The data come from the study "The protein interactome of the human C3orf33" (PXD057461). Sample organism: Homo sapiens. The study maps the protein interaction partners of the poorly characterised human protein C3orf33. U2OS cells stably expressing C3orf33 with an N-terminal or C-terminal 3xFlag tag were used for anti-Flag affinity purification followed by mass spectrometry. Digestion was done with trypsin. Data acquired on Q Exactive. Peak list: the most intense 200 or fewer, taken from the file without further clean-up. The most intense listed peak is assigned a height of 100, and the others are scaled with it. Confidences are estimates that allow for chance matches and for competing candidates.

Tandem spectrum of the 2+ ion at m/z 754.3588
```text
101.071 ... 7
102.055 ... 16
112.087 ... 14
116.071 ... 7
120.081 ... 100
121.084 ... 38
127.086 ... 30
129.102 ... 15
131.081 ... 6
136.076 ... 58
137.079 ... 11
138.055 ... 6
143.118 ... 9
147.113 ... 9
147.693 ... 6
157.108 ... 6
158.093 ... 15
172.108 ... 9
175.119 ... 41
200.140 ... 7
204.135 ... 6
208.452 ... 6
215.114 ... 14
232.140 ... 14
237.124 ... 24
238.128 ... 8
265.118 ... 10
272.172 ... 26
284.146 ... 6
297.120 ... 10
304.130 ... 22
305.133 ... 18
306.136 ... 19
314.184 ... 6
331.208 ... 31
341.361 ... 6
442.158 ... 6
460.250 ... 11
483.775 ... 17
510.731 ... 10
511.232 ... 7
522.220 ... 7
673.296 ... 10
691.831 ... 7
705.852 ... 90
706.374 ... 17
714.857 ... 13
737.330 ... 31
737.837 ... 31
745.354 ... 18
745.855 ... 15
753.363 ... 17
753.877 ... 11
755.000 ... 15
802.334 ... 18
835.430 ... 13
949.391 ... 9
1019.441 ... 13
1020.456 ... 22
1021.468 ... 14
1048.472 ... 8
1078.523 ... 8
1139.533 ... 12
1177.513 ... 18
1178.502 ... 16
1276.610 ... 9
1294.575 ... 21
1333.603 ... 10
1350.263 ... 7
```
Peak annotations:
| m/z | ion |
|---|---|
| 175.12 | y1 +R |
| 232.14 | y2 +G |
| 331.21 | y3 +V |
| 460.25 | y4 +E |
| 835.43 | y7 +EFV |
| 1078.52 | y9 +NE |
| 1294.58 | y11 +SE |
| 673.30 | b5 |
| 802.33 | b6 +E |
| 949.39 | b7 +F |
| 1048.47 | b8 +V |
| 1177.51 | b9 +E |
| 1333.60 | b11 +VG |
| 157.11 | y1-H2O |
| 158.09 | y1-NH3 |
| 215.11 | y2-NH3 |
| 314.18 | y3-NH3 |
| 745.35 | parent-H2O 2+ |
| 102.06 | Imm-E |
| 112.09 | Imm-R-NH3 |
| 120.08 | Imm-F |
| 745.86 | parent-H2O 2+ M+1 |
Top candidate: [+57.0215]-RSENEEFVEVGR
ID confidence: 70%
Runners-up: RSE[+57.0215]NEEFVEVGR (10%)